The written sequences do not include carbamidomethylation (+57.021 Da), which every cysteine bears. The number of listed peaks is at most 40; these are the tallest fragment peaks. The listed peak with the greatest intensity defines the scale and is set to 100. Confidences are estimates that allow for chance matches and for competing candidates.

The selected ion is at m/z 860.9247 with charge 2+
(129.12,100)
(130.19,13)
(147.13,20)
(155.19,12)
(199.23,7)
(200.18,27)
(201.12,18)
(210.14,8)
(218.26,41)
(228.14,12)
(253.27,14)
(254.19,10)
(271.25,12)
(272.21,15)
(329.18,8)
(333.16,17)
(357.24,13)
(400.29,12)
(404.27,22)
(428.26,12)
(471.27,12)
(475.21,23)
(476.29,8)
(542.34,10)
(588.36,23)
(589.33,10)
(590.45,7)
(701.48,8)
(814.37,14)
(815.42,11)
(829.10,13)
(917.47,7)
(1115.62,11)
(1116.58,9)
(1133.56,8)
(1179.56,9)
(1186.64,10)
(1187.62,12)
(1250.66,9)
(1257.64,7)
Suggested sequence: AKAEAADM(+15.99)Q(+0.98)SILAADAK
How sure: 95%
Competing matches: -
Formula: C71H121N19O28S
Theoretical neutral mass: 1719.8349 Da
Error: -0.0 ppm
Intensity explained: 67%
Bonds covered: 13 of 16
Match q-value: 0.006
Observed mass: 1719.835 Da
Order not shown by the fragments: A1-K2, D7-M8, Q9-S10
Peak annotations:
(129.12,100) [y(1)-H2O]
(130.19,13) [?]
(147.13,20) [y(1)]
(155.19,12) [?]
(199.23,7) [?]
(200.18,27) [b(2)]
(201.12,18) [?]
(210.14,8) [?]
(218.26,41) [y(2)]
(228.14,12) [?]
(253.27,14) [b(3)-H2O]
(254.19,10) [?]
(271.25,12) [b(3)]
(272.21,15) [?]
(329.18,8) [?]
(333.16,17) [y(3)]
(357.24,13) [?]
(400.29,12) [b(4)]
(404.27,22) [y(4)]
(428.26,12) [?]
(471.27,12) [b(5)]
(475.21,23) [y(5)]
(476.29,8) [y(5) isotope]
(542.34,10) [b(6)]
(588.36,23) [y(6)]
(589.33,10) [y(6) isotope]
(590.45,7) [?]
(701.48,8) [y(7)]
(814.37,14) [?]
(815.42,11) [?]
(829.10,13) [?]
(917.47,7) [y(9)]
(1115.62,11) [b(11)-H2O]
(1116.58,9) [b(11)-H2O isotope]
(1133.56,8) [b(11)]
(1179.56,9) [y(11)]
(1186.64,10) [?]
(1187.62,12) [?]
(1250.66,9) [y(12)]
(1257.64,7) [?]

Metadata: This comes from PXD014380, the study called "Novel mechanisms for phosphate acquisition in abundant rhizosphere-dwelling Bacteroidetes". Source organism: Flavobacterium sp. 316. Digestion: trypsin. What were the spectra measured on? Orbitrap Fusion ETD. Fragment tolerance: 0.5 m/z.